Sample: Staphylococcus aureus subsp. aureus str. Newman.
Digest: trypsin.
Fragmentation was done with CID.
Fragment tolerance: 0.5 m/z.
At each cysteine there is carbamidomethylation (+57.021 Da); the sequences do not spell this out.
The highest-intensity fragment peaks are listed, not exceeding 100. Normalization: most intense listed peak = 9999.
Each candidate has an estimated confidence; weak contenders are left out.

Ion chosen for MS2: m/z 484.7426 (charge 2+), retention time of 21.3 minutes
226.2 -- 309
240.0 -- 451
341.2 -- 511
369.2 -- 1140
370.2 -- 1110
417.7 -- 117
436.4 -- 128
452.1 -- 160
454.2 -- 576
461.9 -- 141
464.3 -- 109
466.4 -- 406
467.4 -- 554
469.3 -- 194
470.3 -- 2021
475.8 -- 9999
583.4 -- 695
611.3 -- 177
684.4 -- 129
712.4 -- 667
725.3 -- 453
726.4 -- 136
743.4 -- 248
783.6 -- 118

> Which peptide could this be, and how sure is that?
QQEIEDAK[+8.0142] - almost certain

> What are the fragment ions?
226.2 = y2, 341.2 = y3, 470.3 = y4, 583.4 = y5, 712.4 = y6, 743.4 = b6, 369.2 = b3-NH3, 611.3 = b5-NH3, 725.3 = b6-H2O, 475.8 = prec-H2O²⁺

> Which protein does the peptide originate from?
Large ribosomal subunit protein bL9 (rplI, A6QD54), residues 59 to 66.

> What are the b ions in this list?
b6.

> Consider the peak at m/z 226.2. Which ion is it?
At m/z 226.2 the ion is y2, which denotes the last 2 residues (AK), charge 1+.